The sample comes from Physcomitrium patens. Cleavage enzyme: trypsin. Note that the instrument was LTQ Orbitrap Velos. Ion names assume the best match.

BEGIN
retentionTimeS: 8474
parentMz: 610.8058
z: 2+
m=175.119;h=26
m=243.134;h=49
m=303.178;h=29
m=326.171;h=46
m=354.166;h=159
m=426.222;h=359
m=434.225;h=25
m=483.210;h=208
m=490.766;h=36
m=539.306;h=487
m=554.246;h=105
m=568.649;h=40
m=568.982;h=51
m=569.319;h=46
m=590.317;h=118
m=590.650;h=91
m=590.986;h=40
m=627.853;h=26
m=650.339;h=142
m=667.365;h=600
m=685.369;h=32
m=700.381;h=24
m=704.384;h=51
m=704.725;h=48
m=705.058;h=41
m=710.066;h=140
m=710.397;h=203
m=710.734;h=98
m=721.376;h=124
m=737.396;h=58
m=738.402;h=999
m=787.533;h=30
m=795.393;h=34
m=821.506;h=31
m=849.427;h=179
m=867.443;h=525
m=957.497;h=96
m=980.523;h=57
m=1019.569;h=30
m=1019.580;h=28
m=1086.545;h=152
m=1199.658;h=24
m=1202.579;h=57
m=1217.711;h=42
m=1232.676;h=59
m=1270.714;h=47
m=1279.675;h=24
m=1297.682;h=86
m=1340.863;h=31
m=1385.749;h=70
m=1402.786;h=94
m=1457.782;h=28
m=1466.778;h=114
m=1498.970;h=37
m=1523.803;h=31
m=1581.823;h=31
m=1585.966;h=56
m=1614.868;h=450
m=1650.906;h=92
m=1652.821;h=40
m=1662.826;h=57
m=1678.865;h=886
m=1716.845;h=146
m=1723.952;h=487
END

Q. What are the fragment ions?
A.
m/z 175.119: y1
m/z 243.134: internal EL
m/z 326.171: a3
m/z 354.166: b3
m/z 426.222: y4
m/z 434.225: y8++
m/z 483.210: b4
m/z 490.766: y9++
m/z 539.306: y5
m/z 554.246: b5
m/z 650.339: y6-NH3
m/z 667.365: y6
m/z 721.376: y7-NH3
m/z 738.402: y7
m/z 795.393: b7
m/z 849.427: y8-H2O
m/z 867.443: y8
m/z 980.523: y9

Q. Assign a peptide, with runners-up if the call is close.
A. (-17.03)-QELEAQLGGHR
Estimated confidence: 99%

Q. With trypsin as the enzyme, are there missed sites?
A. Count: 0.

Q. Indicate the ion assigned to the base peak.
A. The peak at m/z 738.402 is y7: the last 7 residues (AQLGGHR), charge 1+.